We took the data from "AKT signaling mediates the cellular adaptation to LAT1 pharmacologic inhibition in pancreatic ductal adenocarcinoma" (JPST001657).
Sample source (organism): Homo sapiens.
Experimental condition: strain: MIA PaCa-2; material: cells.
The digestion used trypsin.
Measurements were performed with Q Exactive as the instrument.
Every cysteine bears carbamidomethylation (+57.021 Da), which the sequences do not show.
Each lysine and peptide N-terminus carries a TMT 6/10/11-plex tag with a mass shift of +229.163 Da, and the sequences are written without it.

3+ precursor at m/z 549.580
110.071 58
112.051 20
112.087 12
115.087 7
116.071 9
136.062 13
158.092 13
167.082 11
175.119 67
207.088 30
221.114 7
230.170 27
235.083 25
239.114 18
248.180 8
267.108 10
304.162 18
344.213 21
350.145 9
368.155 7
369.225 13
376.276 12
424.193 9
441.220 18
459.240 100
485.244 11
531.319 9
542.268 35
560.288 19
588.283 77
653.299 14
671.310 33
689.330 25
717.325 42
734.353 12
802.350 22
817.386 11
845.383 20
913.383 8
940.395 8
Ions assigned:
ion	m/z
imm(H)	110.071
imm(R-NH3)	112.087
y1-NH3	158.092
y1	175.119
y3²⁺	221.114
tag ion	230.170
internal-TH	239.114
internal-HE	267.108
y2	304.162
b1	344.213
internal-ETH-H2O	350.145
internal-ETH	368.155
y3-NH3	424.193
y3	441.220
b2	459.240
y4	542.268
a3	560.288
b3	588.283
y5-H2O	653.299
y5	671.310
a4	689.330
b4	717.325
y6	802.350
a5	817.386
b5	845.383
y7-NH3	913.383
Best match: NDEEQMETHER (high)
Modified residues: only the fixed ones
Calculated monoisotopic mass: 1645.7205 Da
Cleavages seen: 10 of 10
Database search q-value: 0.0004
Taxon: Homo sapiens
Stretches of unproven order: none